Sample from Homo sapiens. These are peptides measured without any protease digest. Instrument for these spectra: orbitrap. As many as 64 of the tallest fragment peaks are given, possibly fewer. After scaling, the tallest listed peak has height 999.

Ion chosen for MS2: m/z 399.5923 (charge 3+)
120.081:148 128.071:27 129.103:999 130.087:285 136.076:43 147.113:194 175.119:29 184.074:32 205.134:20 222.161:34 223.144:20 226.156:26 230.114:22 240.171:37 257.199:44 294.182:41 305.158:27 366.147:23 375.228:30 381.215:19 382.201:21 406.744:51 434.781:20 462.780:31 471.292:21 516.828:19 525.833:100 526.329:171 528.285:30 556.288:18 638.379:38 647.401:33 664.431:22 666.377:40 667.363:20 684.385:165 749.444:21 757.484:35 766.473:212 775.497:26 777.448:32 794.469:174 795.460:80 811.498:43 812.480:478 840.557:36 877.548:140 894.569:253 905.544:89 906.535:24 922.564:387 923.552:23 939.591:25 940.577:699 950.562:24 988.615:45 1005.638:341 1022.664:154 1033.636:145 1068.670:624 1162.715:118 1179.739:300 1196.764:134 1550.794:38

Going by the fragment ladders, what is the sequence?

For precursor m/z 399.5923 and charge 3+: neutral mass 1195.755 Da.

y series | from C-terminus | start H2O + H+ (19.018):
y1 147.113: +128.095 = K
y2 294.182: +147.069 = F
y3 381.215: +87.033 = S
y4 528.285: +147.070 = F
y5 684.385: +156.100 = R
y6 812.480: +128.095 = K
y7 940.577: +128.097 = K
y8 1068.670: +128.093 = K
Whole peptide (MH+) minus the last y ion: 128.09 = K

It matches KKKKRFSFK, which is 1195.755 Da by calculation.

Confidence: secure, 99%
Peaks accounted for: [(120.08, "imm F"), (129.10, "b2^2+"), (130.09, "y1-NH3"), (147.11, "y1"), (240.17, "b2-NH3"), (257.20, "b2"), (294.18, "y2"), (381.22, "y3"), (406.74, "y6^2+"), (516.83, "b8-H2O^2+"), (525.83, "b8^2+"), (526.33, "y8-NH3^2+"), (528.29, "y4"), (666.38, "y5-H2O"), (667.36, "y5-NH3"), (684.39, "y5"), (794.47, "y6-H2O"), (795.46, "y6-NH3"), (812.48, "y6"), (922.56, "y7-H2O"), (923.55, "y7-NH3"), (940.58, "y7"), (1033.64, "b8-NH3"), (1068.67, "y8"), (1196.76, "prec")]